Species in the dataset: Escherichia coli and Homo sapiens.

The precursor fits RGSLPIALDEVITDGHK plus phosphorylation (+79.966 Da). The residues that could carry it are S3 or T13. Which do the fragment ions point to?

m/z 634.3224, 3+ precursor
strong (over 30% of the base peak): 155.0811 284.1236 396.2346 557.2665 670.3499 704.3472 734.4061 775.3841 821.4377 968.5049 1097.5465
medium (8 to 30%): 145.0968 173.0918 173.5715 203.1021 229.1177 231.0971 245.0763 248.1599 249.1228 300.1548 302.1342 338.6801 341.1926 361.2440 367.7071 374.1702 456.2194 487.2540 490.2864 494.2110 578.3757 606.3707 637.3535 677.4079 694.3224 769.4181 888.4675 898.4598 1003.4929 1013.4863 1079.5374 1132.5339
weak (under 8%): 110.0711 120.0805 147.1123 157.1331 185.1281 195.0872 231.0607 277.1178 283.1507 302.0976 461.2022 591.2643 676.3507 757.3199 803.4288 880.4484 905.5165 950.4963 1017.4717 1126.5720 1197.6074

What is seen for y6 at 670.3499, b6 at 704.3472 and b7 at 775.3841 fits S3 and does not fit T13. S3 is the site: RGS[Phospho]LPIALDEVITDGHK.

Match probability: 99%
Annotation: 110.0711: imm(H), 147.1123: y1, 283.1507: b3-H3PO4, 300.1548: int ALD, 341.1926: y3, 396.2346: b4-H3PO4, 456.2194: y4, 494.2110: b4, 557.2665: y5, 591.2643: b5, 606.3707: b6-H3PO4, 670.3499: y6, 676.3507: a6, 677.4079: b7-H3PO4, 704.3472: b6, 769.4181: y7, 775.3841: b7, 880.4484: y8-H2O, 888.4675: b8, 898.4598: y8, 905.5165: b9-H3PO4, 1003.4929: b9, 1013.4863: y9, 1126.5720: y10, 1132.5339: b10, 1197.6074: y11